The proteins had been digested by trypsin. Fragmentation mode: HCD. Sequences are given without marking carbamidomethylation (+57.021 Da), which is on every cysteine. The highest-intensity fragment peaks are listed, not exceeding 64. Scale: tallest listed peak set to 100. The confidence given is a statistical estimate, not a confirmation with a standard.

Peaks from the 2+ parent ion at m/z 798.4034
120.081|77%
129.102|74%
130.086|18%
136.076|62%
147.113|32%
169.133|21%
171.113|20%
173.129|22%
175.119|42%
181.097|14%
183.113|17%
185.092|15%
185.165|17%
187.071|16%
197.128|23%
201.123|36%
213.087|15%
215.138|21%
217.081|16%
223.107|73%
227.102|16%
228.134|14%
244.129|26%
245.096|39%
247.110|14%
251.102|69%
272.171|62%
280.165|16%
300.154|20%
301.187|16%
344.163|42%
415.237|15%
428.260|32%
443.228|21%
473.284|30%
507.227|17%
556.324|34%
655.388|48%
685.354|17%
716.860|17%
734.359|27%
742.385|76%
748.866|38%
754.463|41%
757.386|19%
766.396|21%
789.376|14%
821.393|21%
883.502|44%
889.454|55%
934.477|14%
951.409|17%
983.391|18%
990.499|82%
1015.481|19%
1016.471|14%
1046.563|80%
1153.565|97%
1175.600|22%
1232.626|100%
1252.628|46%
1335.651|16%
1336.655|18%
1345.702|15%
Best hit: SYIGEYEVVQGVPR
Probability correct: 99%
Lower-ranked matches: none close
Modified residues: none; Elemental formula: C72H110N18O23; Cleavages seen: 11 of 13; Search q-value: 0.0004; Residues whose order the peaks leave open: S1-Y2, G11-V12
Explained peaks:
- imm(Y), 136.076
- y(1)+, 175.119
- a(2)+, 223.107
- b(2)+, 251.102
- y(2)+, 272.171
- internal IGE, 300.154
- y(4)+, 428.260
- y(5)+, 556.324
- y(6)+, 655.388
- y(7)+, 754.463
- y(8)+, 883.502
- y(9)+, 1046.563
- y(10)+, 1175.600
- y(11)+, 1232.626
- y(12)+, 1345.702
Apparently also in the isolation window: VPM[+15.9949]VYTFGPDVAQR [z=2] - b(2)+ 197.128, b(3)+ 344.163, y(4)+ 473.284, y(7)+ 742.385, y(8)+ 889.454, y(9)+ 990.499, y(10)+ 1153.565, y(11)+ 1252.628